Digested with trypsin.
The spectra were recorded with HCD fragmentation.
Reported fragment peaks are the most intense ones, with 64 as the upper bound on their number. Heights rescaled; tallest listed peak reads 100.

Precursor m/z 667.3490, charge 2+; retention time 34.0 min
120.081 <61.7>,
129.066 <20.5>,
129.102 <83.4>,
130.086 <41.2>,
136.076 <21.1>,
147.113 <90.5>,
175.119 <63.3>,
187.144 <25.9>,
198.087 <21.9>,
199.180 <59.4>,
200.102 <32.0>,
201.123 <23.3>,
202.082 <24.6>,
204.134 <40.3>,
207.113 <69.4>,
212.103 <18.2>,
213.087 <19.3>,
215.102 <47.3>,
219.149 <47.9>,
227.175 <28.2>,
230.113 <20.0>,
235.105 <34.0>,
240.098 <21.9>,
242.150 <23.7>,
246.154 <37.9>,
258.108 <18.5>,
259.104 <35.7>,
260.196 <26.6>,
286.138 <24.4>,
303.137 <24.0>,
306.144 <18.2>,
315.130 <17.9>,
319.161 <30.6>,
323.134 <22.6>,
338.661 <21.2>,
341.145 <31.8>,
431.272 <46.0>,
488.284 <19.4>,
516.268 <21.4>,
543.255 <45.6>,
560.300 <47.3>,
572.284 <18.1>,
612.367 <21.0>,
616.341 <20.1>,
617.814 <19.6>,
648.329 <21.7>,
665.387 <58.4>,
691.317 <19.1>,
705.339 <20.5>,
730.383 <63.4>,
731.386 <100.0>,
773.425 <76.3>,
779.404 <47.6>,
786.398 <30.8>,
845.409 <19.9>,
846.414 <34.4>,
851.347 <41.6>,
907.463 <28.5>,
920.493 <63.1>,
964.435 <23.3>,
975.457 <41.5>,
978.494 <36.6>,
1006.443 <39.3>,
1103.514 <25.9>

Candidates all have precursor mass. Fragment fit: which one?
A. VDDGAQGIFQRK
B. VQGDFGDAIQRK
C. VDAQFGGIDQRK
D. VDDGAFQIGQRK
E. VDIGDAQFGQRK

Select C (VDAQFGGIDQRK). Number of matched b and y ions: 5 for A, 3 for B, 8 for C, 6 for D and 6 for E.

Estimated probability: 99%
Peak annotations:
mz,ion
120.081,imm. F
129.102,y(1)-H2O
130.086,y(1)-NH3
147.113,y(1)
215.102,b(2)
286.138,b(3)
315.130,int(DAQ)
431.272,y(3)
516.268,y(9)-NH3++
543.255,b(5)-H2O
560.300,y(10)++
617.814,y(11)++
773.425,y(7)
920.493,y(8)
Apparently also in the isolation window: SNGLIC(cam)GGNGVC(cam)K, charge 2, m/z 668.31; its peaks: b(2) 202.082, b(3) 259.104, y(7) 691.317, y(8) 851.347, y(9) 964.435